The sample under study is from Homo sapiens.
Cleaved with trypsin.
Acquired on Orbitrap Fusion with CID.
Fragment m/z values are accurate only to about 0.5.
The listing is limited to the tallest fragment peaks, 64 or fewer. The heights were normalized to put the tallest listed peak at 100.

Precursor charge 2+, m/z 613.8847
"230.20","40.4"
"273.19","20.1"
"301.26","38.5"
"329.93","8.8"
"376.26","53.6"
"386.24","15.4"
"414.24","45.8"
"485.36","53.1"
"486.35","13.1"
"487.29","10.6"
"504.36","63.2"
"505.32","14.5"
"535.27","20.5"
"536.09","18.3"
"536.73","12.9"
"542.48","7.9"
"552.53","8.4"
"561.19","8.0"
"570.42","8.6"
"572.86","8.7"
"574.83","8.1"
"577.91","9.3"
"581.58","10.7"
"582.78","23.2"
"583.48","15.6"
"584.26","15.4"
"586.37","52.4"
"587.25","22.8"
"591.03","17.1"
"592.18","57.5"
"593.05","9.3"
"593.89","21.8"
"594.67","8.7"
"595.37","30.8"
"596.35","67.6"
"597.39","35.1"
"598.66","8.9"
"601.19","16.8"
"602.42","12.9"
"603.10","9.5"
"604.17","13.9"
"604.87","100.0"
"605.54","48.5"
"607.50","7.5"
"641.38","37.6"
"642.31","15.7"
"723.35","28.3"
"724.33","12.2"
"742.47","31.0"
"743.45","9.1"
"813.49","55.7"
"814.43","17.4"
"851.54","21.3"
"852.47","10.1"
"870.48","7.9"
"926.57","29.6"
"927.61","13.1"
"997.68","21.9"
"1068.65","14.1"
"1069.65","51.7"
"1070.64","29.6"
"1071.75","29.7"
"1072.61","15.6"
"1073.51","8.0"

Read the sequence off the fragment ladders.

A neutral mass of 1225.755 Da follows from the precursor at m/z 613.8847 with charge 2+.

y ladder from the C-terminus, baseline water + proton = 19.018:
y1 376.26: +357.24 = K(+229.16)
y2 504.36: +128.10 = Q
y3 641.38: +137.02 = H
y4 742.47: +101.09 = T
y5 813.49: +71.02 = A
y6 926.57: +113.08 = L/I
What remains between the final y ion and the whole peptide (MH+)? 300.19 = A with the terminal +229.16

b ladder from the N-terminus, baseline proton = 1.007:
b1 301.26: +300.25 = A with the terminal +229.16
b2 414.24: +112.98 = L/I
b3 485.36: +71.12 = A
b4 586.37: +101.01 = T
b5 723.35: +136.98 = H
b6 851.54: +128.19 = Q
Subtract the last b ion from the whole peptide (MH+, less water): 357.21 = K(+229.16)

The matching sequence is (+229.16)-AIATHQK(+229.16), which has a calculated mass of 1225.755 Da. The masses do not tell L from I, so that choice is not read from the ladders.

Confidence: 0.99
Ions assigned: 604.87 (precursor-H2O++), 504.36 (y(2)+), 813.49 (y(5)+), 376.26 (y(1)+), 485.36 (b(3)+), 586.37 (b(4)+), 414.24 (b(2)+), 301.26 (b(1)+), 641.38 (y(3)+), 742.47 (y(4)+), 926.57 (y(6)+), 723.35 (b(5)+), 587.25 (b(4)+ M+1), 851.54 (b(6)+), 273.19 (a(1)+), 814.43 (y(5)+ M+1), 642.31 (y(3)+ M+1), 386.24 (a(2)+), 505.32 (y(2)+ M+1), 927.61 (y(6)+ M+1), 724.33 (b(5)+ M+1), 852.47 (b(6)+ M+1), 743.45 (y(4)+ M+1)